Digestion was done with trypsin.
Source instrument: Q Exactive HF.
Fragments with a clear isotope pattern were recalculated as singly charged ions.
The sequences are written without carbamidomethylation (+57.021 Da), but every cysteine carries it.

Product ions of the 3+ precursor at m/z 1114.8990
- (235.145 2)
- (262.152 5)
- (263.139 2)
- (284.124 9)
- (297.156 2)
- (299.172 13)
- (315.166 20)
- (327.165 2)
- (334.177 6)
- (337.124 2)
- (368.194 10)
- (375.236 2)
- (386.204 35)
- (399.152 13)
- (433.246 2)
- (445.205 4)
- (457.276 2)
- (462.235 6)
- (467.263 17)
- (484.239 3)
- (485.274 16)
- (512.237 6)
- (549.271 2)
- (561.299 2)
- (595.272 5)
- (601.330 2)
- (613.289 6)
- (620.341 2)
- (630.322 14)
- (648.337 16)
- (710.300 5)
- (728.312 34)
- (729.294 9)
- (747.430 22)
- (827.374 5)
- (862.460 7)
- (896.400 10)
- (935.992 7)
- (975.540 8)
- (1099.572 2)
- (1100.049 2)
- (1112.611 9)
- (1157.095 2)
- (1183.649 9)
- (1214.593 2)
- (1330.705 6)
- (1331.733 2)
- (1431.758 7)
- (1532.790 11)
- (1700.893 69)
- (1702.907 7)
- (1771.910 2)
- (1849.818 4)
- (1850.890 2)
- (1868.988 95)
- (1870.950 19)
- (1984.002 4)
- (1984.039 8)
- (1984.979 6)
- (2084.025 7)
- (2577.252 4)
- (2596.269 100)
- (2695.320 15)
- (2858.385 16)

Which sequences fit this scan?
1) SVQAVYVPADDLTDPAPATTFAHLDATTVLSR (99%)

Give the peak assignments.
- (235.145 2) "int. VY-CO"
- (262.152 5) "y2"
- (263.139 2) "int. VY"
- (284.124 9) "int. PAD"
- (297.156 2) "b3-H2O"
- (299.172 13) "int. VQA"
- (315.166 20) "b3"
- (327.165 2) "?"
- (334.177 6) "int. AVY"
- (337.124 2) "?"
- (368.194 10) "b4-H2O"
- (375.236 2) "y3"
- (386.204 35) "b4"
- (399.152 13) "int. PADD"
- (433.246 2) "int. AVYV"
- (445.205 4) "?"
- (457.276 2) "y4-NH3"
- (462.235 6) "int. QAVY"
- (467.263 17) "b5-H2O"
- (484.239 3) "?"
- (485.274 16) "b5"
- (512.237 6) "int. PADDL"
- (549.271 2) "?"
- (561.299 2) "?"
- (595.272 5) "?"
- (601.330 2) "?"
- (613.289 6) "?"
- (620.341 2) "a6"
- (630.322 14) "b6-H2O"
- (648.337 16) "b6"
- (710.300 5) "?"
- (728.312 34) "?"
- (729.294 9) "?"
- (747.430 22) "y7"
- (827.374 5) "?"
- (862.460 7) "y8"
- (896.400 10) "?"
- (935.992 7) "?"
- (975.540 8) "y9"
- (1099.572 2) "y21++"
- (1100.049 2) "?"
- (1112.611 9) "y10"
- (1157.095 2) "y22++"
- (1183.649 9) "y11"
- (1214.593 2) "y23++"
- (1330.705 6) "y12"
- (1331.733 2) "?"
- (1431.758 7) "y13"
- (1532.790 11) "y14"
- (1700.893 69) "y16"
- (1702.907 7) "?"
- (1771.910 2) "y17"
- (1849.818 4) "?"
- (1850.890 2) "?"
- (1868.988 95) "y18"
- (1870.950 19) "?"
- (1984.002 4) "y19"
- (1984.039 8) "?"
- (1984.979 6) "?"
- (2084.025 7) "?"
- (2577.252 4) "?"
- (2596.269 100) "b25"
- (2695.320 15) "y26"
- (2858.385 16) "y27"

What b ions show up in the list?
b3, b4, b5, b6 and b25.

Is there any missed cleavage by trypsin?
Zero missed sites.

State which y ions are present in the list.
y2, y3, y7, y8, y9, y10, y11, y12, y13, y14, y16, y17, y18, y19, y21, y22, y23, y26 and y27.